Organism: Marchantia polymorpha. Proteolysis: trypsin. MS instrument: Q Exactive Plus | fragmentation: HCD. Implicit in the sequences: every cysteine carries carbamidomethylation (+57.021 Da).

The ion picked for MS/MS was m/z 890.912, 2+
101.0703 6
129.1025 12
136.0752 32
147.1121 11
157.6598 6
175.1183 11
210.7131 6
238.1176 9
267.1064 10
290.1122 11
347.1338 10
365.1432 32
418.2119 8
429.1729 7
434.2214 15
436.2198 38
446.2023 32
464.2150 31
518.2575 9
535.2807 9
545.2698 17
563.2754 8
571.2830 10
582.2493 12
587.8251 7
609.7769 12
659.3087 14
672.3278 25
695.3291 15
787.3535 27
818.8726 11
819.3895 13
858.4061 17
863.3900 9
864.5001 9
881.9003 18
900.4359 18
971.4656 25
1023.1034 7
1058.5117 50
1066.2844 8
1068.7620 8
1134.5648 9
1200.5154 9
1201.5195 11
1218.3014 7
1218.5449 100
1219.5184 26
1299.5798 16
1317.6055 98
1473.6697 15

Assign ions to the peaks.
{"y1-H2O": 129.1025, "immonium Y": 136.0752, "y1": 147.1121, "b3-H2O": 290.1122, "b4-H2O": 347.1338, "b4": 365.1432, "y4": 434.2214, "a5": 436.2198, "b5-H2O": 446.2023, "b5": 464.2150, "a6": 535.2807, "b6-H2O": 545.2698, "b6": 563.2754, "y5": 571.2830, "y11++": 609.7769, "y12++": 659.3087, "y6": 672.3278, "y7": 787.3535, "y15++": 818.8726, "prec-H2O++": 881.9003, "y8": 900.4359, "y9": 971.4656, "y10": 1058.5117, "y11-H2O": 1200.5154, "y11-NH3": 1201.5195, "y11": 1218.5449, "y12-H2O": 1299.5798, "y12": 1317.6055}

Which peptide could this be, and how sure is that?
GSYGVVCSAIDTHTGEK
Estimated confidence: 99%